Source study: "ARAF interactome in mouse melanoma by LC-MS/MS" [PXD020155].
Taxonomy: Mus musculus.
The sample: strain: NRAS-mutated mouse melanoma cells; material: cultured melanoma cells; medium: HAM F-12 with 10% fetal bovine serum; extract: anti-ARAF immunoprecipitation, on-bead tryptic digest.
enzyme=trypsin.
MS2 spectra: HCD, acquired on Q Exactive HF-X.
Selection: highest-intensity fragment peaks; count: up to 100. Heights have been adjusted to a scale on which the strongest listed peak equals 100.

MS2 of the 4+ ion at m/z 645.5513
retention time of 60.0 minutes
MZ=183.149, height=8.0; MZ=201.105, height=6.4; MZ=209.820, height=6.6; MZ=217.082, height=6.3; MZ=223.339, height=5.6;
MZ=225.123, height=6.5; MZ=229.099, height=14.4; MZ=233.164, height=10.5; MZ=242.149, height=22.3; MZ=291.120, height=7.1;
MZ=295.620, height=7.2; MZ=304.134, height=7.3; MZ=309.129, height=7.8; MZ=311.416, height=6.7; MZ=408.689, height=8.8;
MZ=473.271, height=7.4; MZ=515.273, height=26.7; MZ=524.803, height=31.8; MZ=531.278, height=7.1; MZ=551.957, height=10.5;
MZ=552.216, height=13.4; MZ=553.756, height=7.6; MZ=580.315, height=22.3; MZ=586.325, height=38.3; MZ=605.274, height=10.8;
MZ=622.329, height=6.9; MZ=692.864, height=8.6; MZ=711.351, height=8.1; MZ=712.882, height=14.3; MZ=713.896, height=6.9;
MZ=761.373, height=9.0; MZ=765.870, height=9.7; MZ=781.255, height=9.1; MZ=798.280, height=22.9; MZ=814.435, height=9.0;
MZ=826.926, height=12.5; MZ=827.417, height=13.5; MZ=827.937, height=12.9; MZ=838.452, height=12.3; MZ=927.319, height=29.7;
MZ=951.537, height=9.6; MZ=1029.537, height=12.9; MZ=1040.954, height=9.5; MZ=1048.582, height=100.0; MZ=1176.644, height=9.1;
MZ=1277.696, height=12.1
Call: NGHNEMDEPMFTQPLMYKQIR
Confidence: very strong
Mods: none; Chemical formula: C111H171N31O34S3; Mass error: -0.2 ppm; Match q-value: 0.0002; Protein's organism: Mus musculus; Measured neutral mass: 2578.176 Da; Residues the ladder does not order: N1-H3, N4-E5, M6-D7, P9-M10, M16-R21
Labelled peaks: 838.452: y6, 951.537: y7, 1048.582: y8, 524.803: y8²⁺, 1176.644: y9, 1277.696: y10, 712.882: y11²⁺, 826.926: y13²⁺, 309.129: b3, 552.216: b5, 798.280: b7, 927.319: b8, 580.315: y9-NH3²⁺, 291.120: b3-H2O, 781.255: b7-NH3, 201.105: int PM-CO, 229.099: int PM, 242.149: int QI, 605.274: int PMFTQ